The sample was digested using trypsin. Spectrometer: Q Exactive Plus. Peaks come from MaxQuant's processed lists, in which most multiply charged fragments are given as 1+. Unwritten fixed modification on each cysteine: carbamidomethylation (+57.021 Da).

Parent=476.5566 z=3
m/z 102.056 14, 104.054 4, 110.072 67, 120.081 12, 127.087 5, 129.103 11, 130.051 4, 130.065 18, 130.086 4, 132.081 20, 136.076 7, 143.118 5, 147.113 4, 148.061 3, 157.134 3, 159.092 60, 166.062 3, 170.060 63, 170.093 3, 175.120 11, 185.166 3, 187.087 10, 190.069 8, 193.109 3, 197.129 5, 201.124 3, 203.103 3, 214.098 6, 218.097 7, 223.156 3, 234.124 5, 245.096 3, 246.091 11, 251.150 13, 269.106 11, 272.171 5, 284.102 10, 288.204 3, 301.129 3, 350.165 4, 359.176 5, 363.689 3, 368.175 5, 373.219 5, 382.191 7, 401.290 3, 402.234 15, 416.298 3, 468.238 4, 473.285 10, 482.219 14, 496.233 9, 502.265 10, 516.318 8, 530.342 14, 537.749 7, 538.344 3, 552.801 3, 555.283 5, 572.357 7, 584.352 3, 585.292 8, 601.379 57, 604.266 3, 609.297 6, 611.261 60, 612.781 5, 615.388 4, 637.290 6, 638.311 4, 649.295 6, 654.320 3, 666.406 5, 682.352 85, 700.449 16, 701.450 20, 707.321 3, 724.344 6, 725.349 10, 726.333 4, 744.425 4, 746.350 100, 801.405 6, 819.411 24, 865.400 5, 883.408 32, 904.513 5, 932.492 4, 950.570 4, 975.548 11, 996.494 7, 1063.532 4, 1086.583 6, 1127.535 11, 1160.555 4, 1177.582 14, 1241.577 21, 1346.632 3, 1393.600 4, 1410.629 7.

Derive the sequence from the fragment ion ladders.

For the precursor at m/z 476.5566 in charge state 3+, the neutral mass is 1426.648 Da.

y ions, from the C-terminus, starting at water plus a proton (19.018):
y1 175.120: +156.102 = R
y2 272.171: +97.051 = P
y3 373.219: +101.048 = T
y4 502.265: +129.046 = E
y5 649.295: +147.030 = M(+15.99)
y6 746.350: +97.055 = P
y7 883.408: +137.058 = H
y8 996.494: +113.086 = L/I
y9 1127.535: +131.041 = M
y10 1241.577: +114.042 = N
Delta mass, final y ion to intact peptide (MH+): 186.08 = W

The assignment is WNMLHPM[+15.9949]ETPR, and calculation gives its mass as 1426.649 Da. The mass differences alone cannot distinguish L from I.

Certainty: confident, 99%
Peak assignments: immonium E at 102.06, immonium M at 104.05, immonium H at 110.07, immonium W at 159.09, y1 at 175.12, y2 at 272.17, b2-NH3 at 284.10, b2 at 301.13, int. NML at 359.18, y3 at 373.22, int. MLH at 382.19, int. NMLH at 496.23, y4 at 502.27, y10-NH3^2+ at 612.78, y5 at 649.30, y6-CH4SO at 682.35, y6 at 746.35, y7-CH4SO at 819.41, y7-H2O at 865.40, y7 at 883.41, y8-CH4SO at 932.49, y8 at 996.49, y9-CH4SO at 1063.53, y9 at 1127.54, y10-CH4SO at 1177.58, y10 at 1241.58